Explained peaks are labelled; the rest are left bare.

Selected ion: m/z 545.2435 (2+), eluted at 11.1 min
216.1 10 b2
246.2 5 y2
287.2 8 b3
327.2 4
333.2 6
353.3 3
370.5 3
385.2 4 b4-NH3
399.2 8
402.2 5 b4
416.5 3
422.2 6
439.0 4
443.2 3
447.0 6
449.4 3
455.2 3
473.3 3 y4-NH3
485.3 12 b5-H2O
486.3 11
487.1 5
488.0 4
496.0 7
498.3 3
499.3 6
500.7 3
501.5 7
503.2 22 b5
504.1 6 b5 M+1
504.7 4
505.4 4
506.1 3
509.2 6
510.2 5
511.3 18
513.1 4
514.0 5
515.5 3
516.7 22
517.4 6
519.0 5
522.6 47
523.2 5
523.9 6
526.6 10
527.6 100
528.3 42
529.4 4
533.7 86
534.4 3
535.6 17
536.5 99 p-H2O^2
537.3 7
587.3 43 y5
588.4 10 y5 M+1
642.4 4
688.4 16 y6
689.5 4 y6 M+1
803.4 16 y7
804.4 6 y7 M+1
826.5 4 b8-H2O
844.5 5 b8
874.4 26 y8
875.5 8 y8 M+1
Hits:
* TNADTPEDAR	near certain
Modified residues: none
Theoretical neutral mass: 1088.4734 Da
Precursor error: -0.9 ppm
Bond coverage: 5 of 9
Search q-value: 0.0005
Neutral mass: 1088.472 Da
Residues the ladder does not order: T1-N2, P6-D8, A9-R10

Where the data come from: Proteins were proteolysed with trypsin. The peptide ions were fragmented by CID; the mass spectrometer was LTQ Orbitrap Velos. Fragments were measured at unit resolution, so match them within 0.5 m/z.